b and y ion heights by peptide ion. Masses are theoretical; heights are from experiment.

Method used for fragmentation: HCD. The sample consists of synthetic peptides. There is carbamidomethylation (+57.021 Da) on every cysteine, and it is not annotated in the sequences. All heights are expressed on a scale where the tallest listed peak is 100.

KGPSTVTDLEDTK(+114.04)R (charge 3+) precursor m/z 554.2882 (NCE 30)
175.119 -- 15 = y1; 186.124 -- 2 = b2; 259.656 -- 5 = y3++;
285.666 -- 3 = b6++; 317.169 -- 4 = y4++; 336.190 -- 3 = b7++;
370.208 -- 3 = b4; 381.691 -- 3 = y5++; 393.703 -- 5 = b8++;
417.257 -- 12 = y2; 438.233 -- 7 = y6++; 450.245 -- 1 = b9++;
471.256 -- 18 = b5; 518.305 -- 37 = y3; 546.270 -- 4 = y8++;
570.325 -- 27 = b6; 595.804 -- 1 = y9++; 633.331 -- 100 = y4;
671.372 -- 10 = b7; 762.374 -- 71 = y5; 786.399 -- 91 = b8;
875.458 -- 9 = y6; 899.483 -- 20 = b9; 990.485 -- 8 = y7;
1028.526 -- 1 = b10; 1091.533 -- 4 = y8; 1143.553 -- 1 = b11

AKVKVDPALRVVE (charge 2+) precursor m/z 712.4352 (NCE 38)
148.060 -- 1 = y1; 200.139 -- 21 = b2; 299.208 -- 15 = b3;
427.303 -- 2 = b4; 502.298 -- 2 = y4; 526.371 -- 1 = b5;
563.335 -- 3 = y10++; 615.382 -- 1 = y5; 641.398 -- 3 = b6;
686.420 -- 1 = y6; 783.472 -- 100 = y7; 898.499 -- 12 = y8;
997.568 -- 12 = y9; 1125.663 -- 10 = y10; 1224.731 -- 4 = y11

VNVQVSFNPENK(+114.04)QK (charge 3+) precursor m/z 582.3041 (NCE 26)
147.113 -- 10 = y1; 214.119 -- 90 = b2; 275.171 -- 7 = y2;
313.187 -- 27 = b3; 429.227 -- 89 = y6++; 441.246 -- 22 = b4;
486.249 -- 20 = y7++; 517.309 -- 10 = y3; 540.314 -- 17 = b5;
559.783 -- 6 = y8++; 603.299 -- 24 = y9++; 627.346 -- 8 = b6;
631.352 -- 42 = y4; 652.833 -- 41 = y10++; 716.863 -- 29 = y11++;
760.395 -- 11 = y5; 766.397 -- 47 = y12++; 774.414 -- 7 = b7;
823.418 -- 21 = y13++; 857.448 -- 100 = y6; 888.457 -- 10 = b8;
971.490 -- 21 = y7; 1118.559 -- 8 = y8; 1205.591 -- 18 = y9;
1304.659 -- 8 = y10

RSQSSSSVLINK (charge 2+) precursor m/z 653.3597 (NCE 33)
147.113 -- 17 = y1; 261.156 -- 59 = y2; 360.667 -- 2 = b7++;
374.240 -- 17 = y3; 410.201 -- 5 = b8++; 459.231 -- 1 = b4;
466.743 -- 6 = b9++; 487.324 -- 9 = y4; 546.263 -- 2 = b5;
586.392 -- 1 = y5; 633.295 -- 3 = b6; 720.327 -- 24 = b7;
819.396 -- 77 = b8; 932.480 -- 100 = b9; 1045.564 -- 46 = b10;
1062.579 -- 3 = y10; 1159.607 -- 16 = b11

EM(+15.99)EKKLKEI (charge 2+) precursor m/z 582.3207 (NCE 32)
132.102 -- 14 = y1; 277.085 -- 16 = b2; 379.760 -- 12 = y6++;
389.239 -- 42 = y3; 452.252 -- 31 = b7++; 502.324 -- 14 = y4;
516.773 -- 100 = b8++; 630.419 -- 35 = y5; 662.318 -- 19 = b5;
758.513 -- 25 = y6; 775.402 -- 21 = b6; 887.556 -- 42 = y7;
903.497 -- 17 = b7

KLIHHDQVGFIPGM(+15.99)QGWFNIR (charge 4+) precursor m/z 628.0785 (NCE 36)
175.119 -- 31 = y1; 288.203 -- 7 = y2; 372.711 -- 4 = b6++;
402.246 -- 21 = y3; 436.741 -- 21 = b7++; 486.275 -- 14 = b8++;
492.329 -- 4 = b4; 514.785 -- 52 = b9++; 549.314 -- 80 = y4;
588.320 -- 100 = b10++; 611.295 -- 13 = y10++; 629.388 -- 4 = b5;
644.862 -- 50 = b11++; 721.899 -- 5 = b13++; 735.394 -- 56 = y5;
744.415 -- 7 = b6; 792.415 -- 93 = y6; 920.474 -- 41 = y7;
971.542 -- 7 = b8; 1028.564 -- 14 = b9; 1175.632 -- 31 = b10;
1288.716 -- 24 = b11

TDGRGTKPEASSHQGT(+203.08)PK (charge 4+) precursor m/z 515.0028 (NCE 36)
147.113 -- 15 = y1; 217.082 -- 5 = b2; 244.166 -- 100 = y2;
358.688 -- 4 = b7++; 430.204 -- 4 = b4; 447.881 -- 8 = y11+++;
471.736 -- 5 = b9++; 484.899 -- 7 = b14+++; 503.906 -- 17 = b15+++;
588.274 -- 15 = b6; 594.286 -- 4 = b12++; 662.816 -- 33 = b13++;
671.318 -- 7 = y11++; 716.369 -- 67 = b7; 726.845 -- 19 = b14++;
755.356 -- 24 = b15++

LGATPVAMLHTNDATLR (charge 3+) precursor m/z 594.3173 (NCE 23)
171.113 -- 8 = b2; 242.150 -- 8 = b3; 343.198 -- 12 = b4;
460.288 -- 1 = y4; 464.236 -- 1 = y8++; 586.298 -- 2 = y10++;
621.817 -- 6 = y11++; 671.351 -- 3 = y12++; 719.877 -- 100 = y13++;
770.401 -- 15 = y14++; 790.405 -- 2 = y7; 805.920 -- 13 = y15++;
834.430 -- 29 = y16++; 927.464 -- 3 = y8